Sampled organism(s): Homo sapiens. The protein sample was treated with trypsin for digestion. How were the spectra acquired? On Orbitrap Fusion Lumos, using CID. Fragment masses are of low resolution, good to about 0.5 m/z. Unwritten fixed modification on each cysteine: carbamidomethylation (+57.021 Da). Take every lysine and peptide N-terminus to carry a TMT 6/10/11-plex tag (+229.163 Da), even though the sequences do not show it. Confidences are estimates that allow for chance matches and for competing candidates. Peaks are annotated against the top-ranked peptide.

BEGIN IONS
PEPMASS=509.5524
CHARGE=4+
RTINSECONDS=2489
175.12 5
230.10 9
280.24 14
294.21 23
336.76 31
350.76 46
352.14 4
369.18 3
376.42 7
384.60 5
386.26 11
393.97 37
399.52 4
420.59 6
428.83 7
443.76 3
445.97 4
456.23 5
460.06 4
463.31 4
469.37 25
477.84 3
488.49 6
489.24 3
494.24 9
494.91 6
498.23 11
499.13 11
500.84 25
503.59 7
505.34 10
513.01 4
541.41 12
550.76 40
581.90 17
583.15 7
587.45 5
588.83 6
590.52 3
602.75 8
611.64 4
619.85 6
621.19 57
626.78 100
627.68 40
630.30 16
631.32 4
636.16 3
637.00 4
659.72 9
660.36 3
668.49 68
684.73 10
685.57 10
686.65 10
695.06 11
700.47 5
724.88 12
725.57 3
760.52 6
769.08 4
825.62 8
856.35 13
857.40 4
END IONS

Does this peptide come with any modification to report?
Modifications to report: none.

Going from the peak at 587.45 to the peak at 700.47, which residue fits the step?
The interval measures 113.02 and matches leucine or isoleucine (L/I), residue mass 113.08.

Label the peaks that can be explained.
175.12 -> y1 | 386.26 -> y3 | 630.30 -> y5 | 856.35 -> y7 | 428.83 -> y7++ | 619.85 -> y10++ | 668.49 -> y11++ | 724.88 -> y12++ | 587.45 -> b1 | 294.21 -> b1++ | 700.47 -> b2 | 350.76 -> b2++ | 590.52 -> b6++ | 393.97 -> b6+++ | 469.37 -> b8+++ | 769.08 -> b9++ | 825.62 -> b10++ | 550.76 -> b10+++ | 621.19 -> b12+++ | 369.18 -> y3-NH3 | 505.34 -> parent-H2O++++ | 631.32 -> y5 iso1 | 857.40 -> y7 iso1

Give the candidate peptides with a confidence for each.
KIPPERPEMLPNR
Conf.: 0.99

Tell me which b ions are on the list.
b1, b2, b6, b8, b9, b10 and b12.